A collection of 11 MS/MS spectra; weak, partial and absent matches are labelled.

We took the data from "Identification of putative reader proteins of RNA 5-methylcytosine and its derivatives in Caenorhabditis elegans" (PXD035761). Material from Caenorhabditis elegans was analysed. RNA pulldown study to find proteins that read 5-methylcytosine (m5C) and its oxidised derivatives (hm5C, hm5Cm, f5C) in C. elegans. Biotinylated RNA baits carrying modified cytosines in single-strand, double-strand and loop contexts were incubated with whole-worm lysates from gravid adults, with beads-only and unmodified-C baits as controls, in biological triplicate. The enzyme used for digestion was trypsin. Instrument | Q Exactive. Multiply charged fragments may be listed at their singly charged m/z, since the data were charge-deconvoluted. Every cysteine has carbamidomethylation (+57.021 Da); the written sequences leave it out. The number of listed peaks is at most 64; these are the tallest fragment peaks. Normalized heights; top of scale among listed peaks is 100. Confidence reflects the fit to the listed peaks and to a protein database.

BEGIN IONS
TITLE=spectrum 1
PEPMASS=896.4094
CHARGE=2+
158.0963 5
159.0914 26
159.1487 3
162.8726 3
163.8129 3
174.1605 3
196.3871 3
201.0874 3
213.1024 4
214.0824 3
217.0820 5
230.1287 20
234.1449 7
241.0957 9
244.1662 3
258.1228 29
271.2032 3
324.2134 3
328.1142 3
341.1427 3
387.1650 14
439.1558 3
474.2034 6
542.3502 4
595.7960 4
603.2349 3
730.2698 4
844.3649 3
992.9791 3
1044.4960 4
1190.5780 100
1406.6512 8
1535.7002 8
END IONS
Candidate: WAESEPENMEELISK, probability 0.90
Chemical formula: C77H118N18O29S
Calculated mass: 1790.8033 Da
Error: +0.5 ppm
Share of listed intensity explained: 37%
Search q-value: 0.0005
Order taken from the database: W1-A2, P6-I13, S14-K15
Annotation: 234.1449: y2 +SK, 258.1228: b2 +WA, 387.1650: b3 +E, 474.2034: b4 +S, 603.2349: b5 +E, 230.1287: a2, 341.1427: internal PEN, 730.2698: internal PENMEE, 159.0914: immonium W

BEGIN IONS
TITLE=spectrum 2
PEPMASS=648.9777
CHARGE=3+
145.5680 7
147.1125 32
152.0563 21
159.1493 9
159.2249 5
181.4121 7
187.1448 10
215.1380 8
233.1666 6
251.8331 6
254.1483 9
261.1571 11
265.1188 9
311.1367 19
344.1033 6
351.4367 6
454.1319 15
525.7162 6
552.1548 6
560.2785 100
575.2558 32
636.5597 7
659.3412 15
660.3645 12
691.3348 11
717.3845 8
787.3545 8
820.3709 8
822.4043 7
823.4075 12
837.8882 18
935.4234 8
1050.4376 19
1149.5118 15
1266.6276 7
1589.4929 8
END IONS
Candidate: GTLTYFLVDDEGTRDDK, probability 0.90
Chemical formula: C84H129N21O32
Calculated mass: 1943.9113 Da
Error: +0.0 ppm
Share of listed intensity explained: 29%
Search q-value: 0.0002
Order taken from the database: G1-L7, G12-D16
Annotation: 147.1125: y1 +K, 691.3348: y6, 820.3709: y7 +E, 935.4234: y8 +D, 1050.4376: y9 +D, 525.7162: y9²⁺, 1149.5118: y10 +V, 575.2558: y10²⁺, 254.1483: b3-H2O

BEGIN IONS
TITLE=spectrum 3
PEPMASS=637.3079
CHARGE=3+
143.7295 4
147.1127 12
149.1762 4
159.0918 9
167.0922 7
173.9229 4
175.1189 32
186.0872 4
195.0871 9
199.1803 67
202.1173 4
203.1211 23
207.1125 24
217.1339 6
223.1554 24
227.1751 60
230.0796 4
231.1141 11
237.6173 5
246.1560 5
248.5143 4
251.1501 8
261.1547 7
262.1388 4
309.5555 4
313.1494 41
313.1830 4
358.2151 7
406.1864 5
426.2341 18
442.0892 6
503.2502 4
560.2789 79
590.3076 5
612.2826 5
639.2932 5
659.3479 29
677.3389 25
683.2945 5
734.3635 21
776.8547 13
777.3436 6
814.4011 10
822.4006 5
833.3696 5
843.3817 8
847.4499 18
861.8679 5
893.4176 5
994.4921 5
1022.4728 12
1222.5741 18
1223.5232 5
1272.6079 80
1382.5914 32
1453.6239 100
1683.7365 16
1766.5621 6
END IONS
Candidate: LIMVACGTSYHSAIACR, probability 0.99
Chemical formula: C80H132N24O24S3
Calculated mass: 1908.9008 Da
Error: +0.5 ppm
Share of listed intensity explained: 43%
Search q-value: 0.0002
Order taken from the database: C6-Y10, A13-I14, A15-C16
Annotation: 175.1189: y1 +R, 406.1864: y3 +AC, 590.3076: y5 +AI, 677.3389: y6 +S, 814.4011: y7 +H, 1382.5914: y12, 1453.6239: y13 +A, 776.8547: y14²⁺ +V, 1683.7365: y15 +M, 227.1751: b2 +LI, 358.2151: b3 +M, 833.3696: y15-H2O²⁺, 199.1803: a2, 203.1211: internal MV-CO, 231.1141: internal MV

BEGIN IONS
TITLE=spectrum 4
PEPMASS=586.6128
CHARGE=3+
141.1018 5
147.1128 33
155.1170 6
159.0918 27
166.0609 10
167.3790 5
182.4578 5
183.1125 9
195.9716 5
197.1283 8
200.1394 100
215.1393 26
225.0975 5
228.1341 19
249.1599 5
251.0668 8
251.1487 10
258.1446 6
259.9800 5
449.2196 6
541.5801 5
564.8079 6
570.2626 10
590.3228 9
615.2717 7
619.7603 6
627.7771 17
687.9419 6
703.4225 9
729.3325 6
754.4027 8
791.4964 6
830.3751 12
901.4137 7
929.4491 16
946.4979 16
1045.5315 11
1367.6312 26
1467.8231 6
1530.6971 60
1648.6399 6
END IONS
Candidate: NIYLDTHHESSWQK, probability 0.90
Chemical formula: C78H112N22O25
Calculated mass: 1756.8169 Da
Error: -0.2 ppm
Share of listed intensity explained: 55%
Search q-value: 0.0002
Order taken from the database: N1-I2, T6-H7, H8-Q13
Annotation: 147.1128: y1 +K, 901.4137: y7, 570.2626: y9²⁺ +TH, 627.7771: y10²⁺ +D, 1367.6312: y11 +L, 1530.6971: y12 +Y, 228.1341: b2 +NI, 258.1446: y2-NH3, 200.1394: a2, 159.0918: immonium W

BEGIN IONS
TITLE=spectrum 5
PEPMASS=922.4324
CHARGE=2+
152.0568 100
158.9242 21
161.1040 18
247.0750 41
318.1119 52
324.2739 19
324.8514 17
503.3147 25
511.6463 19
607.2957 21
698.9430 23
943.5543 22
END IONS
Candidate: DMALSEESSDLYLVGSK, probability 0.60
Annotation: 503.3147: y5, 247.0750: b2 +DM, 318.1119: b3 +A

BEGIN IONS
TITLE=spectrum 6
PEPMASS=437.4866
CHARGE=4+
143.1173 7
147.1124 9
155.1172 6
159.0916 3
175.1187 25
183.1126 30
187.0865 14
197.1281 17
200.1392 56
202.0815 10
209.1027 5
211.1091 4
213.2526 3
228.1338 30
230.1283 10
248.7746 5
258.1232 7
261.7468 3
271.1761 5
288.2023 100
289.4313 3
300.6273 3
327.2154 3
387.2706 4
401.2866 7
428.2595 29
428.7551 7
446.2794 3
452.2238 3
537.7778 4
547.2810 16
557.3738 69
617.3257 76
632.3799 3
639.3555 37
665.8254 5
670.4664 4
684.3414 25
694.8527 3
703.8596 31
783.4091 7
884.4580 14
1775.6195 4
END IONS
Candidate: INLSNLAHTVHSGDLR, probability 0.99
Chemical formula: C74H123N25O24
Calculated mass: 1745.9173 Da
Error: +0.0 ppm
Share of listed intensity explained: 47%
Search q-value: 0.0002
Order taken from the database: I1-N2, S4-H8, S12-D14
Annotation: 175.1187: y1 +R, 288.2023: y2 +L, 547.2810: y5 +SGD, 684.3414: y6 +H, 783.4091: y7 +V, 884.4580: y8 +T, 703.8596: y13²⁺, 228.1338: b2 +IN, 271.1761: y2-NH3, 537.7778: y10-H2O²⁺, 694.8527: y13-H2O²⁺, 211.1091: b2-NH3, 200.1392: a2, 202.0815: internal SN, 209.1027: internal AH

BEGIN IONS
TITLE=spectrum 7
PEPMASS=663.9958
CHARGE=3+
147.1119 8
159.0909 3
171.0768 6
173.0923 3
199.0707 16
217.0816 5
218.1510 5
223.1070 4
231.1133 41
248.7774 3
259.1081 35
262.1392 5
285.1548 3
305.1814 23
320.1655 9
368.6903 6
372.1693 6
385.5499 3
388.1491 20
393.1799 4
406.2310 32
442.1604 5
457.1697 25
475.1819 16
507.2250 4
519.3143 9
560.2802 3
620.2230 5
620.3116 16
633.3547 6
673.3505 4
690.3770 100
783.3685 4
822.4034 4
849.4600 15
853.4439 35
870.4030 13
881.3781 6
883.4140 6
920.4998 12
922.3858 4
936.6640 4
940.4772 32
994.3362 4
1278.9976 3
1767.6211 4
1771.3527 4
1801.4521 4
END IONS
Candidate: AYHIGPPLAAESYLNMDK, probability 0.99
Chemical formula: C90H136N22O27S
Calculated mass: 1988.9666 Da
Error: -0.5 ppm
Share of listed intensity explained: 17%
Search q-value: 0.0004
Order taken from the database: A1-H3, I4-P6, A10-E11
Annotation: 147.1119: y1 +K, 262.1392: y2 +D, 393.1799: y3 +M, 507.2250: y4 +N, 620.3116: y5 +L, 783.3685: y6 +Y, 870.4030: y7 +S, 372.1693: b3 +AYH, 320.1655: b6²⁺ +IGP, 368.6903: b7²⁺ +P, 849.4600: b8 +L, 920.4998: b9 +A

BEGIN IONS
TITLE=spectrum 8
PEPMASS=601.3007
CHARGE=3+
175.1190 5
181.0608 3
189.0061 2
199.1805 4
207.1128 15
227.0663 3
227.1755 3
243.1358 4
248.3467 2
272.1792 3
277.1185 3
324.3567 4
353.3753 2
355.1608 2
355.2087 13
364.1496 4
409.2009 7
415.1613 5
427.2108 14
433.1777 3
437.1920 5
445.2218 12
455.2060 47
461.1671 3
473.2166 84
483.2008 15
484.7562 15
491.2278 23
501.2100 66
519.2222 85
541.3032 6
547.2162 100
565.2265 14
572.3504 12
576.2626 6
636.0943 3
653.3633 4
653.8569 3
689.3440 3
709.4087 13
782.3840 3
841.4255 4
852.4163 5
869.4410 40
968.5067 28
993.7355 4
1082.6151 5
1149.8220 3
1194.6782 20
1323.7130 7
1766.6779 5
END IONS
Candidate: EDSFELIVCHANVIR, probability 0.99
Chemical formula: C78H124N22O25S
Calculated mass: 1800.8829 Da
Error: -1.4 ppm
Share of listed intensity explained: 24%
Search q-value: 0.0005
Order taken from the database: E1-F4, A11-I14
Annotation: 175.1190: y1 +R, 572.3504: y5, 709.4087: y6 +H, 355.2087: y6²⁺, 869.4410: y7 +C, 968.5067: y8 +V, 484.7562: y8²⁺, 541.3032: y9²⁺ +I, 1194.6782: y10 +L, 1323.7130: y11 +E, 852.4163: y7-NH3, 653.3633: y11-H2O²⁺, 653.8569: y11-NH3²⁺, 227.0663: b2-H2O, 461.1671: b4-H2O, 364.1496: internal SFE

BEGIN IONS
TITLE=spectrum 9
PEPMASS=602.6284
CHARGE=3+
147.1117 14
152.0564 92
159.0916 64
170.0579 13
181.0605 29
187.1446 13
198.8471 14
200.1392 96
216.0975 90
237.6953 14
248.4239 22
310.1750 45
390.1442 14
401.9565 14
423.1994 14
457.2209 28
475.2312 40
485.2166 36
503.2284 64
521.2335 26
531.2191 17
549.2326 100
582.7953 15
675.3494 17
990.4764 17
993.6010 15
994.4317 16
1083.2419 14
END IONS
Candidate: SQWSDVIESVHLDYK, probability 0.90
Chemical formula: C81H120N20O27
Calculated mass: 1804.8632 Da
Error: +0.1 ppm
Share of listed intensity explained: 26%
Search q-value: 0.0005
Order taken from the database: S1-Q2, W3-I7, E8-V10, H11-D13
Annotation: 147.1117: y1 +K, 310.1750: y2 +Y, 675.3494: y5 +HLD, 990.4764: y8 +ESV, 216.0975: b2 +SQ, 159.0916: immonium W

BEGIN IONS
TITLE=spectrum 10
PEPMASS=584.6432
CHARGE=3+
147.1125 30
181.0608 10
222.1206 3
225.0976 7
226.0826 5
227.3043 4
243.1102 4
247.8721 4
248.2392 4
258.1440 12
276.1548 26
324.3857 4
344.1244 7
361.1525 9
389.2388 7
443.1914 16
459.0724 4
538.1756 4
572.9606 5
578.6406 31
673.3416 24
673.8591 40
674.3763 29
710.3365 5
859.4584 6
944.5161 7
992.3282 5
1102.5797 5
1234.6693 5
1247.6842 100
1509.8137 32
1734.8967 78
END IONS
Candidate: QNYVFRPVMVEIEK, probability 0.90
Chemical formula: C80H126N20O22S
Calculated mass: 1750.9076 Da
Error: +0.1 ppm
Share of listed intensity explained: 54%
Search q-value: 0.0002
Order taken from the database: Q1-N2, Y3-V4, F5-R6, P7-E11
Annotation: 147.1125: y1 +K, 276.1548: y2 +E, 389.2388: y3 +I, 944.5161: y8, 1247.6842: y10 +FR, 1509.8137: y12 +YV, 243.1102: b2 +QN, 258.1440: y2-H2O, 225.0976: b2-H2O, 226.0826: b2-NH3, 673.3416: b11-H2O²⁺, 578.6406: p-H2O³⁺

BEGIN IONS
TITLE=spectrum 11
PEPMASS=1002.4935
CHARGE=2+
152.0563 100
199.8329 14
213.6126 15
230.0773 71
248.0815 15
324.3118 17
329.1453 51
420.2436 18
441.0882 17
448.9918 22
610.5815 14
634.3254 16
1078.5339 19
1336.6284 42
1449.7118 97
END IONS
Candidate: NDVAGVLEESENLVDSSVK, probability 0.60
Annotation: 420.2436: y4, 230.0773: b2 +ND, 329.1453: b3 +V